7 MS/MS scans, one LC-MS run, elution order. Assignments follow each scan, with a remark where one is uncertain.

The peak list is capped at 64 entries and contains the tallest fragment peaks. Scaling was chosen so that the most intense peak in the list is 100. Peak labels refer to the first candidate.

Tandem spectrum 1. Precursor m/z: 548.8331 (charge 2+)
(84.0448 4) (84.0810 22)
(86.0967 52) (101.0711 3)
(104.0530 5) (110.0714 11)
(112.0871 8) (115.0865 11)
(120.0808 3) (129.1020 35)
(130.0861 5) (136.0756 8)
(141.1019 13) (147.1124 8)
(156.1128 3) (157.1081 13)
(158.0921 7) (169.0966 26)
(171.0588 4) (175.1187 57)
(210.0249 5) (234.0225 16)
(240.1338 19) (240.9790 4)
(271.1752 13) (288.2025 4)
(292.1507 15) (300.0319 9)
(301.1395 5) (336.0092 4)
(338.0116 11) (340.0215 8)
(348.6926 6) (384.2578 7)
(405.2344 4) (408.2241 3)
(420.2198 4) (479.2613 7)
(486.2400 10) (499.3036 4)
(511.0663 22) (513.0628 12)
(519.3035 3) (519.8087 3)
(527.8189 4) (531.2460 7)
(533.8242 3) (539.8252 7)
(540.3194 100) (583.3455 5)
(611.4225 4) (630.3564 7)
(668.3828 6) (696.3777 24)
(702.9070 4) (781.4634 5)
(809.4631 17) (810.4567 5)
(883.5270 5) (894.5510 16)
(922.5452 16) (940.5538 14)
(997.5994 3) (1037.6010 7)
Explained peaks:
* 86.0967 = imm L/I
* 112.0871 = imm R-NH3
* 141.1019 = AP-CO internal
* 157.1081 = y1-H2O
* 158.0921 = y1-NH3
* 169.0966 = AP internal
* 175.1187 = y1
* 271.1752 = y2-NH3
* 288.2025 = y2
* 292.1507 = b7++
* 348.6926 = b8++
* 384.2578 = y3-NH3
* 405.2344 = b9++
* 486.2400 = b6
* 539.8252 = p-H2O++
* 540.3194 = p-NH3++
* 611.4225 = y5
* 668.3828 = a8
* 696.3777 = b8
* 781.4634 = a9
* 809.4631 = b9
* 883.5270 = y9
* 894.5510 = a10
* 922.5452 = b10
* 940.5538 = y10
ID: RGGSGAPILLR
Conf.: 99%
Precursor error: +0.3 ppm; Cleavages seen: 7 of 10; Measured neutral mass: 1095.652 Da

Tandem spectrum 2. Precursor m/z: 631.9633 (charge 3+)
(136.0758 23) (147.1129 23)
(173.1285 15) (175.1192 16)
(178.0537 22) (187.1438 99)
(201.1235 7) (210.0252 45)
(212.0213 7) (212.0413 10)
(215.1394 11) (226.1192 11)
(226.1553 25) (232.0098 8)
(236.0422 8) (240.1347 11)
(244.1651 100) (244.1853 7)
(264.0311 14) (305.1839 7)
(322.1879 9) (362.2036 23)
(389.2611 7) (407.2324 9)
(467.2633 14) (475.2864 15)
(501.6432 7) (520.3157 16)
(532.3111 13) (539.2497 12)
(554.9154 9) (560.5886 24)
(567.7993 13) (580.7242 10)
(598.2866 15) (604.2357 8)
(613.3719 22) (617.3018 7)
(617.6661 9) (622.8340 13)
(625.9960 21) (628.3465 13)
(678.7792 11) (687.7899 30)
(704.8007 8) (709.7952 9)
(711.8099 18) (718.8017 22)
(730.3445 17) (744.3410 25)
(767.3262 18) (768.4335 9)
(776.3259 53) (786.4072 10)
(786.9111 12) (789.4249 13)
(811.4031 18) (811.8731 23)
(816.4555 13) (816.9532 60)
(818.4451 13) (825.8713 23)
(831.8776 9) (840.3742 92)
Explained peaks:
* 136.0758 = imm Y
* 147.1129 = y1
* 187.1438 = a2
* 215.1394 = b2
* 226.1553 = y2-H2O
* 244.1651 = y2
* 407.2324 = y3
* 520.3157 = y4
* 560.5886 = y14+++
* 598.2866 = y15+++
* 678.7792 = b12-H2O++
* 687.7899 = b12++
* 711.8099 = y12++
* 744.3410 = b13++
* 767.3262 = y13-H2O++
* 776.3259 = y13++
* 811.4031 = y7
* 825.8713 = b14++
* 831.8776 = y14-NH3++
* 840.3742 = y14++
ID: TLKEAC(cam)DQHGPDLYPK and a sodium ion in place of a proton (+21.982 Da), position not fixed by the fragments
Conf.: 75%
Other contenders: TLKEAC(cam)DQHGPDIYPK and a sodium ion in place of a proton (+21.982 Da), position not fixed by the fragments, probability 15%
Measured neutral mass: 1892.868 Da

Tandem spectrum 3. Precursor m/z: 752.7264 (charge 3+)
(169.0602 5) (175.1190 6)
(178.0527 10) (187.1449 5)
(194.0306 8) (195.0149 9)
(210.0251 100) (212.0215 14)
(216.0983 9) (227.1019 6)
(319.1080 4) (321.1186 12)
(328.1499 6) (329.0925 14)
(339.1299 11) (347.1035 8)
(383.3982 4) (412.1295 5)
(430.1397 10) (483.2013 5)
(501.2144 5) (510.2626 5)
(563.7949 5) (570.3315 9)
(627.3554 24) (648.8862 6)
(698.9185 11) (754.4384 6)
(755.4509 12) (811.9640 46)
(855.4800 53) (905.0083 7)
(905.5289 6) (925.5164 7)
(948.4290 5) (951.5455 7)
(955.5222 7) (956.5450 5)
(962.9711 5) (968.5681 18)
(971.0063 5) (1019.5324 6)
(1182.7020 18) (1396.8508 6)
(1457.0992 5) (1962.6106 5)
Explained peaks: -
ID: no confident match
Measured neutral mass: 2255.157 Da

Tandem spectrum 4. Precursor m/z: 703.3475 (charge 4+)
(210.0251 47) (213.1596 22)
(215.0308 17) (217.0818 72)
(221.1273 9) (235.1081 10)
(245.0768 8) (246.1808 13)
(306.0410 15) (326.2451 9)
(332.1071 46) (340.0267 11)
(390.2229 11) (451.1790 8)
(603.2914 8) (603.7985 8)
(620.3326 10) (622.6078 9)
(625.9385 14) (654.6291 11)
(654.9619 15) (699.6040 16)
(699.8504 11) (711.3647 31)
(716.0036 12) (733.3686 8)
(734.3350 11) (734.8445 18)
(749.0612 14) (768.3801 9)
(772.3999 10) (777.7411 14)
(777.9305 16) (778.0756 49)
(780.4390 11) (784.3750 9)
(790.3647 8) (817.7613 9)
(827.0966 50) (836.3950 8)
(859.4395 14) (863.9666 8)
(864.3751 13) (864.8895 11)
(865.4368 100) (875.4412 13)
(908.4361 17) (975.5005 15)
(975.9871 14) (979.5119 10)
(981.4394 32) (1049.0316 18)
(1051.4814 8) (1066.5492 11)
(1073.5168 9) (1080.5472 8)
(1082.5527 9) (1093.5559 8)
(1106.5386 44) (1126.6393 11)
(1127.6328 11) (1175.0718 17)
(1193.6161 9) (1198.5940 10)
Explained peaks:
* 217.0818 = b2
* 246.1808 = y2
* 332.1071 = b3
* 390.2229 = y7++
* 711.3647 = y18+++
* 734.3350 = PAYMDR internal
* 749.0612 = y19+++
* 777.9305 = y13++
* 778.0756 = y20+++
* 827.0966 = y21+++
* 865.4368 = y22+++
* 908.4361 = y23+++
* 1066.5492 = y18++
* 1126.6393 = y10
* 1127.6328 = y10 13C
ID: SEDFSLPAYMDRR(cit)DHPLPEVAHVK
Conf.: 20%
Other contenders: SEDFSLPAYMDR(cit)RDHPLPEVAHVK, probability 10%
Measured neutral mass: 2809.361 Da

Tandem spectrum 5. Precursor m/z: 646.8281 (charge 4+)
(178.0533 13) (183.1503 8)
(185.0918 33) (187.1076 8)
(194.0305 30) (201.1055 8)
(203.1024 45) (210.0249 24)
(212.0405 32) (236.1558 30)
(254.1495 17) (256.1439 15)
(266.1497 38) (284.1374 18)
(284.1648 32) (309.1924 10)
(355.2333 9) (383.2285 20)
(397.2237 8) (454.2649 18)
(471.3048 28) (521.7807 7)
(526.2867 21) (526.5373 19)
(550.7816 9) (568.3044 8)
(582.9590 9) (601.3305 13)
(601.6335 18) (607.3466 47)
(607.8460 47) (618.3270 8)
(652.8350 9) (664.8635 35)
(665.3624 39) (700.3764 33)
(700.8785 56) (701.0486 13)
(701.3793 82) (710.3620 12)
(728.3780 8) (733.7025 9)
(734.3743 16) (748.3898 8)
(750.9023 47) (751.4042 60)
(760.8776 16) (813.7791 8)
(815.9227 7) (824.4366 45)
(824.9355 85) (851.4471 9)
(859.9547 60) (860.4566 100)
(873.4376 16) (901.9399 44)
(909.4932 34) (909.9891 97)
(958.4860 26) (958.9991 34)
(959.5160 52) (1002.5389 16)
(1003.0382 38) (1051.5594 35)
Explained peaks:
* 254.1495 = b3
* 601.6335 = y16+++
* 652.8350 = y11++
* 710.3620 = y12++
* 733.7025 = y19+++
* 760.8776 = y13++
* 873.4376 = y15++
* 901.9399 = y16++
* 958.4860 = y17++
ID: VGPMPWLGPQTDESIKGLC(cam)ERGR at M+1
Conf.: 90%
Cleavages seen: 8 of 22; Measured neutral mass: 2583.283 Da (M+1 peak)

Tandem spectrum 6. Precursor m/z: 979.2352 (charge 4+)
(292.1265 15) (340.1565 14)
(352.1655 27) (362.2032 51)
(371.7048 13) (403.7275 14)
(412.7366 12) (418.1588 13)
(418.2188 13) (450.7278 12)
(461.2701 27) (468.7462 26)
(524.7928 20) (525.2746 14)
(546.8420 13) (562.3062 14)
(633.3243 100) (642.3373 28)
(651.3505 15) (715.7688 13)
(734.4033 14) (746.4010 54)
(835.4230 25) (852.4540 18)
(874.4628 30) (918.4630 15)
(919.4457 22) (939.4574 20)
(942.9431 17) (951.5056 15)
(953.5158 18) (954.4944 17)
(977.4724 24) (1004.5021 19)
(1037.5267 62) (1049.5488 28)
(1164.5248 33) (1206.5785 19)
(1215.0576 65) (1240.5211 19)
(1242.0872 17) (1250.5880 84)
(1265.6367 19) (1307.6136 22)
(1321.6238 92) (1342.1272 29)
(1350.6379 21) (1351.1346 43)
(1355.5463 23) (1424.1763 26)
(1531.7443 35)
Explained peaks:
* 340.1565 = b3-NH3
* 362.2032 = y3
* 418.2188 = b8-NH3++
* 461.2701 = y4
* 468.7462 = b9-NH3++
* 524.7928 = b10-H2O++
* 525.2746 = b5-NH3
* 633.3243 = y6
* 642.3373 = b12-NH3++
* 734.4033 = b14-NH3++
* 746.4010 = y7
* 835.4230 = b8-NH3
* 852.4540 = b8
* 874.4628 = y8
* 953.5158 = b9
* 977.4724 = y17++
* 1037.5267 = y9
* 1049.5488 = b10-NH3
* 1164.5248 = y20++
* 1215.0576 = y21++
* 1250.5880 = y22++
* 1265.6367 = y11
* 1342.1272 = y24-NH3++
* 1350.6379 = y24++
* 1351.1346 = y24++ 13C
* 1424.1763 = y25++
ID: QVEGKNPVTIFSLATNEMWRSGDSEVYQLGDVSQK at M+1
Conf.: 85%
Cleavages seen: 15 of 34; Measured neutral mass: 3912.912 Da (M+1 peak)

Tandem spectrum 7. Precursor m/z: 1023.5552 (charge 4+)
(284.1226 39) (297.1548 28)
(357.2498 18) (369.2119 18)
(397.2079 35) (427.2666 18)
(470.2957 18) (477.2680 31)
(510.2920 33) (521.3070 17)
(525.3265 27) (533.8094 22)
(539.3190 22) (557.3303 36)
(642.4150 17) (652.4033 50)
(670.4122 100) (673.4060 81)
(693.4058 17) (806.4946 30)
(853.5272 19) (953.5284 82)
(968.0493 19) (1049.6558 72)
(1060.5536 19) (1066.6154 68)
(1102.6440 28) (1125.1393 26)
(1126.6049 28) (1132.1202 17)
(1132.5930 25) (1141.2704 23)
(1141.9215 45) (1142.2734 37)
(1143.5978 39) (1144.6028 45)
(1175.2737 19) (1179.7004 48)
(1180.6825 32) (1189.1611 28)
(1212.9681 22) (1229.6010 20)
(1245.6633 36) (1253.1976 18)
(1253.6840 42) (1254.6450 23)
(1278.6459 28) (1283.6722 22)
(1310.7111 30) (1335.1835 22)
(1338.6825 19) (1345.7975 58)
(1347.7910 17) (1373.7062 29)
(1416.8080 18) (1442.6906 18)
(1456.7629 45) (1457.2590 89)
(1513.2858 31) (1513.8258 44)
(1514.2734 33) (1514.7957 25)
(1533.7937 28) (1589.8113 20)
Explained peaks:
* 284.1226 = PAD internal
* 297.1548 = APQ internal
* 357.2498 = y3
* 369.2119 = SLPA internal
* 397.2079 = LPAD internal
* 427.2666 = y7++
* 470.2957 = b4
* 477.2680 = b9++
* 510.2920 = PADIL internal
* 525.3265 = y9++
* 533.8094 = b10++
* 539.3190 = b5-H2O
* 557.3303 = b5
* 642.4150 = a6
* 652.4033 = b6-H2O
* 670.4122 = b6
* 673.4060 = y12++
* 693.4058 = PVHFLV internal
* 853.5272 = y7
* 953.5284 = b9
* 1049.6558 = y9
* 1066.6154 = b10
* 1125.1393 = y20++
* 1141.2704 = y30+++
* 1179.7004 = b11
* 1189.1611 = y21++
* 1245.6633 = b33+++
* 1253.1976 = y22++
* 1310.7111 = y23++
* 1345.7975 = y12
* 1373.7062 = b24++
* 1456.7629 = y25++
* 1457.2590 = y25++ 13C
* 1513.2858 = y26++
ID: ILDKSLPADILYEDQQCLVFRDVAPQAPVHFLVIPK
Conf.: 90%
Precursor error: -1.2 ppm; Cleavages seen: 14 of 35; Measured neutral mass: 4090.192 Da

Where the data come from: Species in the dataset: Homo sapiens and Mus musculus. Cleaved with trypsin. Mass spectrometer: Q Exactive.